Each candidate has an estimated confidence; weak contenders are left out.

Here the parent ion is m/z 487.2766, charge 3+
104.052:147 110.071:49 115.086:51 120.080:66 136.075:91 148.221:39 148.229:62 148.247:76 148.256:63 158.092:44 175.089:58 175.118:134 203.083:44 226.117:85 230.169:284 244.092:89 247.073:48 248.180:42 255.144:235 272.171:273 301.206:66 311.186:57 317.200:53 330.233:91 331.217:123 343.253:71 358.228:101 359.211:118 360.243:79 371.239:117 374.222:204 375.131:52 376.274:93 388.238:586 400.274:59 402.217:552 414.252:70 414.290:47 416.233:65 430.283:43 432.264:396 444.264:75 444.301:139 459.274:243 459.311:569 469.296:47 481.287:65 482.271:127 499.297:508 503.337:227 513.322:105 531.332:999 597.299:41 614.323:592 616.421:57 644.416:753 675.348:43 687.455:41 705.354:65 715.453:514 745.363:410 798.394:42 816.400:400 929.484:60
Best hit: [TMT6plex]-TTVLAMDQVPR
Probability: 0.99
Chemical formula: C60[13C]4H111N16[15N]O19S
Theoretical neutral mass: 1458.8067 Da
Mass error: +0.8 ppm
Explained intensity: 63%
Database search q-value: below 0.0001
Protein match: proton-translocating NAD(P)(+) transhydrogenase (NNT, A0ABI7ZK95)
Neutral mass: 1458.808 Da
Residues the ladder does not order: none
Peak labels:
104.052 147 imm(M)
110.071 49 unknown
115.086 51 unknown
120.080 66 unknown
136.075 91 unknown
148.221 39 unknown
148.229 62 unknown
148.247 76 unknown
148.256 63 unknown
158.092 44 y1-NH3
175.089 58 internal AM-CO
175.118 134 y1
203.083 44 internal AM
226.117 85 unknown
230.169 284 intact tag
244.092 89 internal DQ
247.073 48 internal MD
248.180 42 unknown
255.144 235 y2-NH3
272.171 273 y2
301.206 66 unknown
311.186 57 unknown
317.200 53 unknown
330.233 91 unknown
331.217 123 b1
343.253 71 unknown
358.228 101 unknown
359.211 118 unknown
360.243 79 unknown
371.239 117 y3
374.222 204 unknown
375.131 52 internal MDQ
376.274 93 unknown
388.238 586 unknown
400.274 59 unknown
402.217 552 unknown
414.252 70 b2-H2O
414.290 47 unknown
416.233 65 unknown
430.283 43 unknown
432.264 396 b2
444.264 75 unknown
444.301 139 unknown
459.274 243 unknown
459.311 569 unknown
469.296 47 unknown
481.287 65 y4-H2O
482.271 127 y4-NH3
499.297 508 y4
503.337 227 a3
513.322 105 b3-H2O
531.332 999 b3
597.299 41 y5-NH3
614.323 592 y5
616.421 57 a4
644.416 753 b4
675.348 43 unknown
687.455 41 a5
705.354 65 unknown
715.453 514 b5
745.363 410 y6
798.394 42 y7-H2O
816.400 400 y7
929.484 60 y8

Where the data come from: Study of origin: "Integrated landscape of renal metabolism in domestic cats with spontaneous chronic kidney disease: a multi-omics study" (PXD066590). Sample from Felis catus. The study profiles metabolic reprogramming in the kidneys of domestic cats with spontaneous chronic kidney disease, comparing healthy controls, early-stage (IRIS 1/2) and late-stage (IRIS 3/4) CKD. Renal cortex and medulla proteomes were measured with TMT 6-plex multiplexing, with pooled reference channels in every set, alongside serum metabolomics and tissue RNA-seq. Sample details: material: kidney cortex. Digestion protease: trypsin. Recorded on Orbitrap Fusion Lumos.